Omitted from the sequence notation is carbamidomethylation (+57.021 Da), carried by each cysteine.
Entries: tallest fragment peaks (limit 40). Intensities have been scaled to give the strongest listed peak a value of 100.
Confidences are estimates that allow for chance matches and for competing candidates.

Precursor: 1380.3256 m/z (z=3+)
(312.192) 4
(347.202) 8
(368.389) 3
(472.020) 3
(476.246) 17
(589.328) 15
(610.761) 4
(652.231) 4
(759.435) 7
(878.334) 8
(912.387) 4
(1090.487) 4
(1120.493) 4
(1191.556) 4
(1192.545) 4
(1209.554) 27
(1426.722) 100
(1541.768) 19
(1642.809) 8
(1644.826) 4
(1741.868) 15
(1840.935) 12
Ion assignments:
m/z 347.202: y(3)
m/z 476.246: y(4)
m/z 589.328: y(5)
m/z 759.435: y(7)
m/z 1426.722: y(13)
m/z 1541.768: y(14)
m/z 1642.809: y(15)
m/z 1741.868: y(16)
m/z 1840.935: y(17)
m/z 912.387: b(8)
m/z 1209.554: b(11)
m/z 1191.556: b(11)-H2O
m/z 1192.545: b(11)-NH3
m/z 652.231: int(PDYM[Oxidation]E)
Rank 1: FM[Oxidation]PGTFTNPSLPDYM[Oxidation]EPEIVVVTDPQADQQAVIEATR (90%)
Mods: oxidation on M2 and oxidation on M15
Calculated mass: 4137.9551 Da
Backbone bonds with an ion: 11 of 36
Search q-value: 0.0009
Residues whose order the peaks leave open: F1-N8, P9-L11, P12-V20, P25-Q30, A31-V32, A35-R37

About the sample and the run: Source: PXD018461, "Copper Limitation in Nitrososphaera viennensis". The sample was obtained from Nitrososphaera viennensis EN76. Enzymatic digestion was performed using trypsin. Data acquired on Q Exactive Plus. Where isotope peaks gave a fragment's charge, it was converted to its singly charged m/z.